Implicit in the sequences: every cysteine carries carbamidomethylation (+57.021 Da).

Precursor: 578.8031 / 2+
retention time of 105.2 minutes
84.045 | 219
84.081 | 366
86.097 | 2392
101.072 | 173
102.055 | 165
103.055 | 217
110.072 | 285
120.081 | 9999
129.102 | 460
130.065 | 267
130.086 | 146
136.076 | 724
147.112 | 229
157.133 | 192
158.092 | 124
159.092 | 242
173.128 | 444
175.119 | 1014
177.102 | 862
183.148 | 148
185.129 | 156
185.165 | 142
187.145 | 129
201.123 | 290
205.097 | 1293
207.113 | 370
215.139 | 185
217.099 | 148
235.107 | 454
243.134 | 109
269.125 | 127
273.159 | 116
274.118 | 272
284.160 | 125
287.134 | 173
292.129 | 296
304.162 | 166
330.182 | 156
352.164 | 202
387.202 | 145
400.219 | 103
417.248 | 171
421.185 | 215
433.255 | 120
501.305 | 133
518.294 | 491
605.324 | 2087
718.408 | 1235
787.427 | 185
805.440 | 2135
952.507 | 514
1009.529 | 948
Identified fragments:
y(1) +R: 175.12
y(2) +E: 304.16
y(3) +I: 417.25
y(4) +T: 518.29
y(5) +S: 605.32
y(6) +L: 718.41
y(7) +S: 805.44
y(8) +F: 952.51
y(9) +G: 1009.53
b(2) +FG: 205.10
b(3) +F: 352.16
y(1)-NH3: 158.09
y(2)-NH3: 287.13
y(3)-NH3: 400.22
y(7)-H2O: 787.43
b(4)-H2O: 421.19
a(2): 177.10
int(SL-CO): 173.13
int(TI-CO): 187.15
int(SL): 201.12
int(FS-CO): 207.11
int(TI): 215.14
int(FS-H2O): 217.10
int(FS): 235.11
int(IE): 243.13
int(GFS-H2O): 274.12
int(GFS): 292.13
immonium E-H2O: 84.05
immonium L/I: 86.10
immonium E: 102.06
immonium F: 120.08
Proposed sequence: FGFSLSTIER, very strong
Monoisotopic mass: 1155.5924 Da
Bond coverage: 9 of 9
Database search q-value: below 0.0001
Measured neutral mass: 1155.592 Da
Stretches of unproven order: none

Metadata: Sample origin: Glycine max. Sample details: material: leaf; setting: growth chamber, vermiculite; time: 28 days after planting. The digest was prepared with trypsin. Mass spectrometer used: Q Exactive HF.